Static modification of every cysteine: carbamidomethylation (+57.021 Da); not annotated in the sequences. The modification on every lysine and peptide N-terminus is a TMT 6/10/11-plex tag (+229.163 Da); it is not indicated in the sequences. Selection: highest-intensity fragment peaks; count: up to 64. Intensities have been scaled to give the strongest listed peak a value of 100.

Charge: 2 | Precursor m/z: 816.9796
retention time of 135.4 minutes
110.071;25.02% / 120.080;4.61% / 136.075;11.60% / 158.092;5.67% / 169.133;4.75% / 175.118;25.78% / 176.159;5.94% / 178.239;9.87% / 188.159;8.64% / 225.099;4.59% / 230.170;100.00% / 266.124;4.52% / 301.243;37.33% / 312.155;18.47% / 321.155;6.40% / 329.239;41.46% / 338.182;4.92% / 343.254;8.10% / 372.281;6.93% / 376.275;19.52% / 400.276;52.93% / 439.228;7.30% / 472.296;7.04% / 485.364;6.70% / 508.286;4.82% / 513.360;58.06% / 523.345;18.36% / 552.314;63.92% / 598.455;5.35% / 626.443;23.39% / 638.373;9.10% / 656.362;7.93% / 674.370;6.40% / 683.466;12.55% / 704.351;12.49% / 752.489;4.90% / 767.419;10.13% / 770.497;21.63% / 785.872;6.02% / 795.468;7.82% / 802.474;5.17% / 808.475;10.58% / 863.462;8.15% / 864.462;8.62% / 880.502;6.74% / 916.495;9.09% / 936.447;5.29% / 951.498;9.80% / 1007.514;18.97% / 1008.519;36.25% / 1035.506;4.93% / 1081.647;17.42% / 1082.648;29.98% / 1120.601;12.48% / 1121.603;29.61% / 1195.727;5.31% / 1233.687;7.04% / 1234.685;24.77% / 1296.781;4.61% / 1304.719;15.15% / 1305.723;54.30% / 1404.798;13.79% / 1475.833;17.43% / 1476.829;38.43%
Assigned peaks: 175.12 -> y1 | 338.18 -> y2 | 439.23 -> y3 | 552.31 -> y4 | 863.46 -> y7 | 1007.51 -> y9 | 1120.60 -> y10 | 1233.69 -> y11 | 1304.72 -> y12 | 329.24 -> b1 | 400.28 -> b2 | 513.36 -> b3 | 626.44 -> b4 | 683.47 -> b5 | 770.50 -> b6 | 1081.65 -> b9 | 158.09 -> y1-NH3 | 321.16 -> y2-NH3 | 752.49 -> b6-H2O | 301.24 -> a1 | 372.28 -> a2 | 485.36 -> a3 | 312.16 -> internal PVD | 136.08 -> imm. Y | 230.17 -> intact tag | 864.46 -> y7 M+1
Rank 1: VALIGSPVDLTYR (confidence 0.99)
Monoisotopic mass: 1631.9449 Da
Precursor error: -0.2 ppm
Intensity explained: 55%
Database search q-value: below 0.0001
Species: Felis catus
Residues the ladder does not order: P7-D9

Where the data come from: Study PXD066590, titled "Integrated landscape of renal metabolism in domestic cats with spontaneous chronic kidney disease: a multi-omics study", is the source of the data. Organism(s): Felis catus. The sample: material: kidney cortex. Digest: trypsin. Run on Orbitrap Fusion Lumos.